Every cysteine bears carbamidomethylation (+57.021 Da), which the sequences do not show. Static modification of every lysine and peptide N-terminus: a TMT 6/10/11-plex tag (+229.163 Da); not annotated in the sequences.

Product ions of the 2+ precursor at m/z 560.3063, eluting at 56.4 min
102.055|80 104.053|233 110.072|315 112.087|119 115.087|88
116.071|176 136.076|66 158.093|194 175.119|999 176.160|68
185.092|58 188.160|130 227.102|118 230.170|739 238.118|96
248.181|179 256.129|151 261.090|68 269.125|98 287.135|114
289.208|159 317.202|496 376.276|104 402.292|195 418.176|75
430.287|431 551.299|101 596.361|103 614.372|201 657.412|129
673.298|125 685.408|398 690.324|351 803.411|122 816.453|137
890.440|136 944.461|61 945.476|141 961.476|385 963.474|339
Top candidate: SLPSAMER, probability 0.99
Chemical formula: C44[13C]4H83N12[15N]O15S
Monoisotopic mass: 1118.5957 Da
Precursor error: +2.1 ppm
Bonds covered: 6 of 7
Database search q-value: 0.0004
Source protein: IgG constant region (A0A291NHE9)
Stretches of unproven order: P3-S4
Ions assigned: {"102.06": "imm(E)", "104.05": "imm(M)", "112.09": "imm(R-17)", "158.09": "y1-17", "175.12": "y1", "185.09": "int. PS", "230.17": "tag ion", "238.12": "int. PSA-18", "256.13": "int. PSA", "261.09": "int. ME", "287.14": "y2-17", "289.21": "a1", "317.20": "b1", "402.29": "a2", "418.18": "y3-17", "430.29": "b2", "551.30": "p-18(2+)", "596.36": "b4-18", "614.37": "b4", "657.41": "a5", "673.30": "y6-17", "685.41": "b5", "690.32": "y6", "803.41": "y7", "816.45": "b6"}

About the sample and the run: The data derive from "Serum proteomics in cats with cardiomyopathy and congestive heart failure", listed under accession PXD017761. Taxonomy: Felis catus. The sample: material: serum. Proteolysis was carried out with trypsin. Run on Q Exactive.